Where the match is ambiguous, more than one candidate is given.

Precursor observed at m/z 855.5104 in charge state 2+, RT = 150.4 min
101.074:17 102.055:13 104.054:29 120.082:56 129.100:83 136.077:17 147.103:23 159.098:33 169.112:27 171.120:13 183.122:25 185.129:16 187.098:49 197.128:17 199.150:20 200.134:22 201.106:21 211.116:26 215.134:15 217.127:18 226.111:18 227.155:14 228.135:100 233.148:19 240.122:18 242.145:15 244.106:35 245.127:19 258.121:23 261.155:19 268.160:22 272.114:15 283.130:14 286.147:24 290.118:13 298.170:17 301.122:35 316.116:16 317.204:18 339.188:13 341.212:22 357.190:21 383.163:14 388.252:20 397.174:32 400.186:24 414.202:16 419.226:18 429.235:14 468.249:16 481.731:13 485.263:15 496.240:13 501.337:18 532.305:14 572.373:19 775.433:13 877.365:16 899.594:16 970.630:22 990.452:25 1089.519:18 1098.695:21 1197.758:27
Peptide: LNEGVVQATLLALAGLK (confidence 99%)
Molecular formula: C77H136N20O23
Precursor error: -1.4 ppm
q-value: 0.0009
Order taken from the database: L1-N2, E3-G4, T9-L11, A14-K17
What each peak is:
102.055,immonium E
228.135,b2
388.252,y4
397.174,b4-NH3
400.186,int. NEGV
414.202,b4
496.240,b5-NH3
501.337,y5
572.373,y6
899.594,y9
970.630,y10
1098.695,y11
1197.758,y12

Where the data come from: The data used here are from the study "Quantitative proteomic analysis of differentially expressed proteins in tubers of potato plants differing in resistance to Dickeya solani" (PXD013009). In terms of species, the sample is from Solanum tuberosum. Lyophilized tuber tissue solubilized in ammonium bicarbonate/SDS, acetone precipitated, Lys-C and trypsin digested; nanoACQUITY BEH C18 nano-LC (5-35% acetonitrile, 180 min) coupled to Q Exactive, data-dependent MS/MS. Sample details: material: tuber tissue. Enzymatic digestion was performed using trypsin. Instrument of acquisition: Q Exactive.